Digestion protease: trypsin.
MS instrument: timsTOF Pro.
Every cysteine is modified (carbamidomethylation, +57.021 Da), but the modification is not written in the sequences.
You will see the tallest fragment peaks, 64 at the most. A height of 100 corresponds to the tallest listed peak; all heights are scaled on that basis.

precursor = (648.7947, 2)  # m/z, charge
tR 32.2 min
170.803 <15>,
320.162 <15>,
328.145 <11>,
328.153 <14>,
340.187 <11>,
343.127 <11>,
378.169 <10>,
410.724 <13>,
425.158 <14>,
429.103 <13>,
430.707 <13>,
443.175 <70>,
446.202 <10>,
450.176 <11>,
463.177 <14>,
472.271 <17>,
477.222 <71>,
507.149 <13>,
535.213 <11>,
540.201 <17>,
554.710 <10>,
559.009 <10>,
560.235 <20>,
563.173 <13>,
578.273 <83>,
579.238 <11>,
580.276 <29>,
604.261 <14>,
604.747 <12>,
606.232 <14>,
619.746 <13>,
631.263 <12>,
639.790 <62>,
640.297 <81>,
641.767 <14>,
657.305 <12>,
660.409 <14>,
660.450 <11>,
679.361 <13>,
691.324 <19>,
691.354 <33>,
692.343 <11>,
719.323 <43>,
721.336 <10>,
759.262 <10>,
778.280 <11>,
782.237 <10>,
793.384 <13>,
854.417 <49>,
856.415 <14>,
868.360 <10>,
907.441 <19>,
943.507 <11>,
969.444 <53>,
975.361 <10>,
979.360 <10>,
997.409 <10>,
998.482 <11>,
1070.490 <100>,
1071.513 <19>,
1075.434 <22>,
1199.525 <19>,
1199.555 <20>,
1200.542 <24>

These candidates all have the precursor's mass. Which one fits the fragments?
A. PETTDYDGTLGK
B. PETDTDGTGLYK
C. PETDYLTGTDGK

Candidate C. In terms of matched b and y ions, the counts are 4 for A, 6 for B and 11 for C.

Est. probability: 0.99
Fragment matches: b(3) = 328.153 | b(4)-18 = 425.158 | b(4) = 443.175 | y(5) = 477.222 | y(6) = 578.273 | b(5) = 606.232 | parent-18^2 = 639.790 | parent-17^2 = 640.297 | a(6) = 691.324 | y(7) = 691.354 | b(6) = 719.323 | y(8) = 854.417 | y(9) = 969.444 | y(10) = 1070.490 | b(10)-18 = 1075.434 | y(11) = 1199.555